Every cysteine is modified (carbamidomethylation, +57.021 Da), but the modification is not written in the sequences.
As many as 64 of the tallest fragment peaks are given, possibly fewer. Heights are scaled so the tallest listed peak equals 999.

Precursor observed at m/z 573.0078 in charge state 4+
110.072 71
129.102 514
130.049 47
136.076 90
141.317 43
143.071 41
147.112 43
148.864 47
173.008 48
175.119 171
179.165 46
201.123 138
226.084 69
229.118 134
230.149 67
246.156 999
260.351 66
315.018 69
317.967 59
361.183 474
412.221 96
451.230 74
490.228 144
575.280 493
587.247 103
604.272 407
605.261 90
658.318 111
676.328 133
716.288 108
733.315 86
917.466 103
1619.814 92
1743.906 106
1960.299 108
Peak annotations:
y1 +R 175.12
y2 +A 246.16
y3 +D 361.18
y4 +E 490.23
y5 +N 604.27
y6 +E 733.32
b4 412.22
b5 +Y 575.28
b6 +T 676.33
y5-NH3 587.25
y6-NH3 716.29
b6-H2O 658.32
H immonium 110.07
Y immonium 136.08
Ranked matches:
- KPDAYTEQLHNEEENEDAR as its M+1 isotope [90%]
Bonds covered: 9 of 18
Organism: Homo sapiens
Stretches of unproven order: K1-A4, E7-E13

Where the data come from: In terms of species, the sample is from Homo sapiens. Proteins were digested with trypsin. Tandem mass spectra were obtained by HCD.